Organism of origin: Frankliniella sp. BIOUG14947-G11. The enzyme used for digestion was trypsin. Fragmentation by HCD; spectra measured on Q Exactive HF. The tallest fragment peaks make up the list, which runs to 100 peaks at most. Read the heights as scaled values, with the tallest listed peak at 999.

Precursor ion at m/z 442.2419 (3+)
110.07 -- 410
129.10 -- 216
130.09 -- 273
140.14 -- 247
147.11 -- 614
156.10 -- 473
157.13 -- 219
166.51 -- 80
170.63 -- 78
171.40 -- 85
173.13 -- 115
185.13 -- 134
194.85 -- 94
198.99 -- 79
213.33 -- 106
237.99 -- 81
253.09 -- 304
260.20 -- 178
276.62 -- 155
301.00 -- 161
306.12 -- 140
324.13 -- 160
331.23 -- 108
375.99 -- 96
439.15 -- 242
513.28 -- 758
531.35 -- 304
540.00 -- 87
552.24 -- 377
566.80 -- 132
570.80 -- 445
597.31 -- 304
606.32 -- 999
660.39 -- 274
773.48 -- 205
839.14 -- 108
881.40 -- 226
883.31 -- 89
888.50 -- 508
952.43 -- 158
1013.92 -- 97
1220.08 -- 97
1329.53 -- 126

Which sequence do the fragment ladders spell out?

Precursor at m/z 442.2419 and 3+, hence neutral mass 1323.704 Da.

y-ion ladder, read starting at the C-terminus, from H2O plus a proton (19.018):
y1 147.11: +128.09 = K
y2 260.20: +113.09 = L/I
y3 331.23: +71.03 = A
y 531.35: +200.12 = a gap that may be L/I + S, or T + V (this step gives no order)
y 660.39: +129.04 = E
y 773.48: +113.09 = L/I
y 888.50: +115.02 = D
The last y ion falls 436.21 short of MH+, which corresponds to residues not identified by this step

The b series is read from the N-terminus and starts from a proton (1.007):
b2 185.13: +184.12 = a gap that may be A + L/I (this step gives no order)
b 552.24: +367.11 = residues not identified by this step

Across the two ladders, b 185.13 to the complement of y 888.50: 252.09 = a gap that may be D + H (this step gives no order)

Result: [184.12 Da][252.09 Da]DLE[200.12 Da]ALK, incomplete where a mass is shown. L stands for leucine or isoleucine, which have the same mass.

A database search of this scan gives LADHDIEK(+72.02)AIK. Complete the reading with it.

LA accounts for the 184.12 gap (calc. 184.121).
DH accounts for the 252.09 gap (calc. 252.086).
K(+72.02) accounts for the 200.12 gap (calc. 200.116).
The peptide's calculated mass is 1323.703 Da.

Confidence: high, 90%
Fragment annotation: y10^2 (606.32), y8^2 (513.28), y1 (147.11), y7 (888.50), y9^2 (570.80), imm H (110.07), b5 (552.24), internal DH (253.09), y4 (531.35), y10-18^2 (597.31), y5 (660.39), y1-17 (130.09), internal ADHD (439.15), a2 (157.13), y1-18 (129.10), y6 (773.48), y2 (260.20), internal ADH (324.13), b5^2 (276.62), b2 (185.13), y3 (331.23)